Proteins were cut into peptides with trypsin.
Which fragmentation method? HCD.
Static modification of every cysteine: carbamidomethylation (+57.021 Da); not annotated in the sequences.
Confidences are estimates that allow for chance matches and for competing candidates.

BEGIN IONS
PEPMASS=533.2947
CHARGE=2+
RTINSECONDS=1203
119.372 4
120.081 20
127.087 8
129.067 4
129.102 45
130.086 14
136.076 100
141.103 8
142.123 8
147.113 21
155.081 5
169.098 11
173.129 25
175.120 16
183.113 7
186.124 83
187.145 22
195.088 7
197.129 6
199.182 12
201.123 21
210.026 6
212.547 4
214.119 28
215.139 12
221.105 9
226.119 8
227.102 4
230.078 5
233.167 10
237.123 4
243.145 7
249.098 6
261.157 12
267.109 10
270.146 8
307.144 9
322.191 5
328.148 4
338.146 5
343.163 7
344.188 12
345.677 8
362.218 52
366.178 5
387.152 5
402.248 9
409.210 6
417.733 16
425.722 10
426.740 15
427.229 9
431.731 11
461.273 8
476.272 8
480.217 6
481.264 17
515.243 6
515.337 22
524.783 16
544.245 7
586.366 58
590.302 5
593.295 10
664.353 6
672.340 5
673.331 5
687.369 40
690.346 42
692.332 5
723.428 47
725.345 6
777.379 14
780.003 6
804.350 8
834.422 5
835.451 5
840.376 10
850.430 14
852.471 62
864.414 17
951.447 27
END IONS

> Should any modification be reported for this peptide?
No, there is none to report.

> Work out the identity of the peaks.
y1 +R 175.120
y3 +NL 402.248
y4 +L 515.337
y5 +A 586.366
y6 +H 723.428
y6++ 362.218
y7 +E 852.471
y7++ 426.740
y8++ +V 476.272
b2 +NV 214.119
b3 +E 343.163
b4 +H 480.217
y7-NH3 835.451
y7-H2O++ 417.733
a2 186.124
precursor-NH3++ 524.783
int. HAL 322.191
int. EHA 338.146
int. VEH 366.178

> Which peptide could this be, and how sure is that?
NVEHALNLR
Confidence: 99%

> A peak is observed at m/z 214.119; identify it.
m/z 214.119 is labelled b2, which refers to the first 2 residues (NV), charge 1+.

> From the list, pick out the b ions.
b2, b3 and b4.

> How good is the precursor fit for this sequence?
Error in ppm: +2.0 (calculated m/z 533.2936).

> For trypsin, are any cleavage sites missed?
Zero.